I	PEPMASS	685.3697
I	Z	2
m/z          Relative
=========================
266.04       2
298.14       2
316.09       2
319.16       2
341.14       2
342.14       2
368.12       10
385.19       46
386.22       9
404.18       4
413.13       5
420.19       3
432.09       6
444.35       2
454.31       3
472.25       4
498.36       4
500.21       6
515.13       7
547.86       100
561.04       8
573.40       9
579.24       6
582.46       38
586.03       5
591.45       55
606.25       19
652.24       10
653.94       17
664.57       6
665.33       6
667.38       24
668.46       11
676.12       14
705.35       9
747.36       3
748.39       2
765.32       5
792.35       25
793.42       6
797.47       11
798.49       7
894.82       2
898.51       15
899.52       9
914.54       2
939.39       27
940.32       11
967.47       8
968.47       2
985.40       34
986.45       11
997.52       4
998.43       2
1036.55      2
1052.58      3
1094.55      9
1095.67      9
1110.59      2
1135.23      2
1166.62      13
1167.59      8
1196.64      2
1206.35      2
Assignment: STSPVTDPSIPIR, 99%
Calculated monoisotopic mass: 1368.7249 Da | Precursor mass error: -0.0 ppm | Bonds covered: 7 of 12 | Neutral mass: 1368.725 Da | Order not shown by the fragments: S1-T2, D7-S9, P11-R13
Fragment assignments: 368.12 is y3-NH3, 385.19 is y3, 386.22 is y3 13C, 444.35 is a5, 454.31 is b5-H2O, 472.25 is b5, 498.36 is y4, 547.86 is y10++, 573.40 is b6, 582.46 is y11-H2O++, 591.45 is y11++, 676.12 is parent-H2O++, 797.47 is y7, 798.49 is y7 13C, 898.51 is y8, 899.52 is y8 13C, 967.47 is b10-H2O, 985.40 is b10, 986.45 is b10 13C, 997.52 is y9, 998.43 is y9 13C, 1094.55 is y10

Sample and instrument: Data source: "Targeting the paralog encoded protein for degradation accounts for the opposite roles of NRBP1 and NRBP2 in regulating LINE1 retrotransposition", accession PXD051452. The sample was sourced from Homo sapiens. Sample conditions: strain: MCF-7; material: cells; extract: immunoprecipitate, in-gel trypsin digest. Digestion protease: trypsin. The fragment scans are low resolution (about ±0.5 m/z).